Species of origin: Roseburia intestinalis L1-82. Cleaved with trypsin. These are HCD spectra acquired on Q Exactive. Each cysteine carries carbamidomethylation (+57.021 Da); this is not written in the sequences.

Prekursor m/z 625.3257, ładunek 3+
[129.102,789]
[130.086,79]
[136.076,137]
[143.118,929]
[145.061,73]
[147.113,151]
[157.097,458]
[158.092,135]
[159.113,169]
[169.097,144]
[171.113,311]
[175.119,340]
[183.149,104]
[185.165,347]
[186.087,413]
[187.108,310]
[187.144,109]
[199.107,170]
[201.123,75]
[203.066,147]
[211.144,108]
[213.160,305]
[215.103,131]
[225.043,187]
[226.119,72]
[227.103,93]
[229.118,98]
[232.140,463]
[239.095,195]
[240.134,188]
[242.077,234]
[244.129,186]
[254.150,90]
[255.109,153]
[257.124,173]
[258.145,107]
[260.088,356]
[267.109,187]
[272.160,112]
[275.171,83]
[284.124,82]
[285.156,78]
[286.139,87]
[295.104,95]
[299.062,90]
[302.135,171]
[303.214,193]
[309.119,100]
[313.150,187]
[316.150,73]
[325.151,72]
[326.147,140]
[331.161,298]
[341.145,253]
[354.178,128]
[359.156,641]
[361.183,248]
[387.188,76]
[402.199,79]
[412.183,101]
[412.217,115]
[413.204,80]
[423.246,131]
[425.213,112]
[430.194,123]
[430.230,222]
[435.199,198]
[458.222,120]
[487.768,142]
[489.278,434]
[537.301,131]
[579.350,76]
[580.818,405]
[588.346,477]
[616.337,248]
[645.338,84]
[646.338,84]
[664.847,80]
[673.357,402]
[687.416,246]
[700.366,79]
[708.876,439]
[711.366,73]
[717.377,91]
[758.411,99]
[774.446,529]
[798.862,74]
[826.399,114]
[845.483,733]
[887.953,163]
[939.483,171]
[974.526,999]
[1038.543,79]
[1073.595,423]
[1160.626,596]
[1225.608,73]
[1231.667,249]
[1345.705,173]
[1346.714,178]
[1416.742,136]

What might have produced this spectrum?
VGSDVANASVEASVVKEGR
Probability: 99%

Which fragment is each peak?
ion	m/z
y_1	175.12
y_2	232.14
y_3	361.18
y_4	489.28
y_5	588.35
y_6	687.42
y_7	774.45
y_8	845.48
y_8²⁺	423.25
y_9	974.53
y_9²⁺	487.77
y_10	1073.60
y_10²⁺	537.30
y_11	1160.63
y_11²⁺	580.82
y_12	1231.67
y_12²⁺	616.34
y_13	1345.71
y_13²⁺	673.36
y_14	1416.74
y_14²⁺	708.88
y_15²⁺	758.41
y_18²⁺	887.95
b_2	157.10
b_3	244.13
b_4	359.16
b_5	458.22
y_1-NH3	158.09
y_13-NH3²⁺	664.85
y_14-NH3²⁺	700.37
b_3-H2O	226.12
b_4-H2O	341.15
a_2	129.10
a_4	331.16
a_5	430.23
internal VA-CO	143.12
internal GS	145.06
internal SV-CO	159.11
internal SV-H2O	169.10
internal VA	171.11
internal AN	186.09
internal SV	187.11
internal VE-CO	201.12
internal SD	203.07
internal DV	215.10
internal VE	229.12
internal KE-H2O	240.13
internal GSD-H2O	242.08
internal ANA	257.12
internal KE	258.15
internal GSD	260.09
internal SDV-H2O	284.12
internal VAN	285.16
internal DVA	286.14
internal SDV	302.14
internal SVE	316.15
internal ASVE	387.19
y_13 iso1	1346.71

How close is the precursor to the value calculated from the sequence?
Calculation gives m/z 625.3253, hence an error of +0.6 ppm.

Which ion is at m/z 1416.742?
m/z 1416.742 is labelled y_14, which refers to the last 14 residues (ANASVEASVVKEGR), charge 1+.